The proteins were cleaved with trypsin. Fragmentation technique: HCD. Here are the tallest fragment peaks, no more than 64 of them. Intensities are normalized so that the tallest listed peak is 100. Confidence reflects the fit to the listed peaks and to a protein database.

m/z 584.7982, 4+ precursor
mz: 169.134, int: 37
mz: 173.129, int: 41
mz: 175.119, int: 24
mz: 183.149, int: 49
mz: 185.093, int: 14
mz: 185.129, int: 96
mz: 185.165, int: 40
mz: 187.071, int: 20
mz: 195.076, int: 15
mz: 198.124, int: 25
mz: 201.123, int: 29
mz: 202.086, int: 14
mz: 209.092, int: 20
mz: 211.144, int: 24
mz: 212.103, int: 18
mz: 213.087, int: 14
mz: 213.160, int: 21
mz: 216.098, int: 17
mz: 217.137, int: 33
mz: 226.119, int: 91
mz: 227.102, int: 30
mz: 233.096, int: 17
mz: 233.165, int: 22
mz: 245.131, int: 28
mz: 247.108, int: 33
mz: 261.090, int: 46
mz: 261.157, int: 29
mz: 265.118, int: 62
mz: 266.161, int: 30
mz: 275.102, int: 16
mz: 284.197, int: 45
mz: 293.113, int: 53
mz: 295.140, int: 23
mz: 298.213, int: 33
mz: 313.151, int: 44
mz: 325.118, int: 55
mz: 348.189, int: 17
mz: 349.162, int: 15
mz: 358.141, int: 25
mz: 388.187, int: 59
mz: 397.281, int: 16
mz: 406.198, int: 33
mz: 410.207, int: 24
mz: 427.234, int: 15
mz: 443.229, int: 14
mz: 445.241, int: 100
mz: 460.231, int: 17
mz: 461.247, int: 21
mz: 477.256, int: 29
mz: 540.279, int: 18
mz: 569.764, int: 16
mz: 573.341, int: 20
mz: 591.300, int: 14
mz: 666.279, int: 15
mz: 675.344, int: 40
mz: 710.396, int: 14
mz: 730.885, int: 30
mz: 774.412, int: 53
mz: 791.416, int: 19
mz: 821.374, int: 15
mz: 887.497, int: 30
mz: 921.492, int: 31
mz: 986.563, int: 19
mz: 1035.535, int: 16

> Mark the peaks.
y2 (261.157) | a2 (265.118) | b2-H2O (275.102) | b2 (293.113) | int. PQS-H2O (295.140) | int. PQS (313.151) | y3 (348.189) | int. PNH (349.162) | int. MEP (358.141) | b3-H2O (388.187) | b3 (406.198) | y4-H2O (427.234) | int. QSIN (443.229) | y4 (445.241) | y8++ (461.247) | int. PNHK (477.256) | int. PQSIN (540.279) | y5 (573.341) | b5 (666.279) | y6 (710.396) | y13++ (730.885) | y8 (921.492) | y9 (1035.535)

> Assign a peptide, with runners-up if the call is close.
EYLMEPLPQSINPNHKPSNK
Match confidence: 0.99

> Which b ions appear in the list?
b2, b3 and b5.

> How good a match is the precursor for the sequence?
The mass error is +0.3 ppm, as the calculated m/z is 584.7980.

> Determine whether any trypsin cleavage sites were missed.
No missed cleavages.

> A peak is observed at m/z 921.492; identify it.
What appears at m/z 921.492 is y8, namely the last 8 residues (PNHKPSNK), charge 1+.